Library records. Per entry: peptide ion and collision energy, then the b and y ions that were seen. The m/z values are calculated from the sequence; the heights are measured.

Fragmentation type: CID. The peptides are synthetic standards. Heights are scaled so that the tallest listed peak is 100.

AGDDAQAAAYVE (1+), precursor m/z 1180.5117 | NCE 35
359.12	1	b4
430.16	2	b5
558.22	4	b6
623.30	1	y6
629.25	6	b7
700.29	17	b8
751.36	2	y7
771.33	32	b9
822.40	2	y8
934.39	53	b10
1033.46	100	b11
1052.45	2	y10

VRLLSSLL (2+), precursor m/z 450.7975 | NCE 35
132.10	9	y1
245.19	8	y2
256.18	5	b2
328.71	2	b6²⁺
332.22	5	y3
369.26	2	b3
385.25	57	b7²⁺
401.26	2	y7²⁺
419.25	16	y4
482.34	21	b4
532.33	1	y5
569.38	10	b5
645.42	6	y6
656.41	21	b6
769.49	100	b7

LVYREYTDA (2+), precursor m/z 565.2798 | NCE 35
205.08	9	y2
213.16	14	b2
306.13	9	y3
331.19	4	b5²⁺
376.22	2	b3
377.67	2	y6²⁺
412.72	2	b6²⁺
459.20	2	y7²⁺
463.24	7	b7²⁺
469.19	4	y4
508.74	8	y8²⁺
520.76	100	b8²⁺
532.32	11	b4
598.24	3	y5
661.37	7	b5
754.34	9	y6
824.43	33	b6
917.40	62	y7
925.48	42	b7
1016.47	2	y8
1040.50	4	b8

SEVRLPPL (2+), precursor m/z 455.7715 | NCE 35
217.08	21	b2
229.15	23	y2
316.15	4	b3
326.21	95	y3
341.70	28	b6²⁺
390.22	52	b7²⁺
412.26	6	y7²⁺
439.29	22	y4
472.25	21	b4
585.34	100	b5
595.39	9	y5
682.39	23	b6
694.46	42	y6
779.44	6	b7

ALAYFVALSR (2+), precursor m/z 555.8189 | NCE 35
175.12	8	y1
185.13	20	b2
256.17	28	b3
262.15	45	y2
346.71	3	y6²⁺
375.24	51	y3
419.23	34	b4
428.24	5	y7²⁺
446.27	65	y4
463.76	17	y8²⁺
520.30	7	y9²⁺
545.34	40	y5
566.30	21	b5
665.37	50	b6
692.41	99	y6
736.40	44	b7
849.49	58	b8
855.47	59	y7
926.51	100	y8
936.52	15	b9

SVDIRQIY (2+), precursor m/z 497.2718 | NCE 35
182.08	85	y1
187.11	15	b2
295.17	12	y2
302.13	7	b3
350.19	7	b6²⁺
404.22	5	y6²⁺
406.73	53	b7²⁺
415.22	12	b4
423.22	7	y3
453.76	5	y7²⁺
571.32	7	b5
579.32	22	y4
692.41	14	y5
699.38	17	b6
807.44	68	y6
812.46	100	b7

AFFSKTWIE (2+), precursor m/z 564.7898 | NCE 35
219.11	31	b2
261.14	12	y2
366.18	12	b3
434.72	3	b7²⁺
447.22	11	y3
453.21	9	b4
455.74	28	y7²⁺
491.26	19	b8²⁺
529.27	9	y8²⁺
548.27	12	y4
581.31	7	b5
676.37	13	y5
682.36	6	b6
763.40	42	y6
868.44	20	b7
910.47	100	y7
981.52	55	b8

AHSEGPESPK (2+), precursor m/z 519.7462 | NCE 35
209.10	50	b2
244.17	10	y2
296.14	2	b3
331.20	8	y3
372.18	5	y7²⁺
425.18	8	b4
446.69	5	b9²⁺
482.20	15	b5
484.23	38	y9²⁺
557.29	2	y5
614.31	5	y6
708.29	2	b7
743.36	35	y7
795.33	8	b8
830.39	100	y8

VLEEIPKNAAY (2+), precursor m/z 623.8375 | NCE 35
182.08	5	y1
213.16	5	b2
253.12	4	y2
342.20	5	b3
453.24	4	y8²⁺
471.24	16	b4
497.78	13	b9²⁺
517.76	6	y9²⁺
533.30	33	b10²⁺
566.29	9	y5
574.30	1	y10²⁺
584.33	58	b5
663.35	100	y6
681.38	2	b6
776.43	10	y7
905.47	9	y8
923.52	1	b8
994.56	10	b9
1034.52	13	y9
1065.59	33	b10

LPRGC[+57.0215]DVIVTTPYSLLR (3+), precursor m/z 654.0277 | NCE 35
374.72	14	y6²⁺
399.70	8	b7²⁺
401.29	3	y3
425.25	8	y7²⁺
456.24	25	b8²⁺
475.77	3	y8²⁺
488.32	3	y4
505.78	38	b9²⁺
525.30	11	y9²⁺
556.30	23	b10²⁺
581.85	3	y10²⁺
584.30	5	b5
606.82	29	b11²⁺
748.44	100	y6
780.40	2	b14²⁺
798.39	14	b7
836.94	3	b15²⁺
849.48	25	y7
875.47	23	y15²⁺
893.48	5	b16²⁺
911.48	15	b8
950.53	32	y8
1010.55	6	b9
1049.60	12	y9
1111.59	2	b10
1212.64	3	b11

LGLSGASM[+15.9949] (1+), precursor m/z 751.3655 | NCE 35
253.09	26	y2
284.20	16	b3
324.12	15	y3
371.23	7	b4
381.14	32	y4
428.25	12	b5
468.18	77	y5
499.29	89	b6
581.26	55	y6
586.32	100	b7
638.28	18	y7

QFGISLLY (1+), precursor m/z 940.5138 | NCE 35
295.17	2	y2
333.16	2	b3
408.25	1	y3
446.24	10	b4
495.28	4	y4
533.27	9	b5
646.36	43	b6
665.39	6	y6
759.44	100	b7
812.46	2	y7

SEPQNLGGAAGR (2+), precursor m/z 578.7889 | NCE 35
431.24	1	y5
470.75	100	y10²⁺
488.26	7	y6
556.24	1	b5
601.34	1	y7
669.32	3	b6
715.38	2	y8
940.50	5	y10

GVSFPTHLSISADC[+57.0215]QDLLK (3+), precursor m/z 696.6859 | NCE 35
244.13	2	b3
260.20	5	y2
373.28	8	y3
388.70	4	y6²⁺
391.20	2	b4
446.22	11	y7²⁺
463.74	2	b9²⁺
481.73	8	y8²⁺
488.25	8	b5
520.28	7	b10²⁺
525.25	26	y9²⁺
563.80	11	b11²⁺
581.79	17	y10²⁺
599.32	11	b12²⁺
616.37	9	y5
625.31	3	y11²⁺
656.83	20	b13²⁺
681.85	2	y12²⁺
736.85	3	b14²⁺
776.40	16	y6
800.87	8	b15²⁺
839.44	2	b8
849.43	33	y15²⁺
858.39	5	b16²⁺
891.42	42	y7
914.93	18	b17²⁺
922.96	24	y16²⁺
926.47	7	b9
962.46	42	y8
966.48	100	y17²⁺
971.47	59	b18²⁺
1039.56	14	b10
1049.49	23	y9
1126.59	4	b11
1162.58	1	y10
1197.63	3	b12